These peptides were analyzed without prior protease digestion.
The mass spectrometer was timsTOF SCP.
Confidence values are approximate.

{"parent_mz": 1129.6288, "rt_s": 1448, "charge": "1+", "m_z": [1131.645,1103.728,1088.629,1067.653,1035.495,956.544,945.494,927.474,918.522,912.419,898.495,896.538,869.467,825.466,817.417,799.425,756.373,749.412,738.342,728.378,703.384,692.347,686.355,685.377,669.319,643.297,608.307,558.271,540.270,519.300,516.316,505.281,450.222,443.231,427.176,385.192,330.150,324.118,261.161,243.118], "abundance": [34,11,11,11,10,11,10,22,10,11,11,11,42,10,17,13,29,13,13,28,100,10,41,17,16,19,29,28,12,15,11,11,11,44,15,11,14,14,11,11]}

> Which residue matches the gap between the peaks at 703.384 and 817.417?
Subtraction gives 114.033, which matches the residue mass of asparagine (N) (114.043).

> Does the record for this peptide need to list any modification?
No, none.

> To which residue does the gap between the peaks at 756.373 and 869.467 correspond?
The gap amounts to 113.094; the matching residue is leucine or isoleucine (L/I) at residue mass 113.084.

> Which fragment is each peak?
261.161: y2, 330.150: internal-PTM, 443.231: internal-PTMI, 505.281: y4, 608.307: b6-NH3, 685.377: y6-H2O, 686.355: y6-NH3, 703.384: y6, 728.378: a7, 738.342: b7-H2O, 756.373: b7, 799.425: y7-H2O, 817.417: y7, 869.467: b8, 927.474: y8-H2O, 945.494: y8

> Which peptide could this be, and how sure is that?
AIQNPTMINK
Confidence in the match: 0.90
Lower-ranked matches: none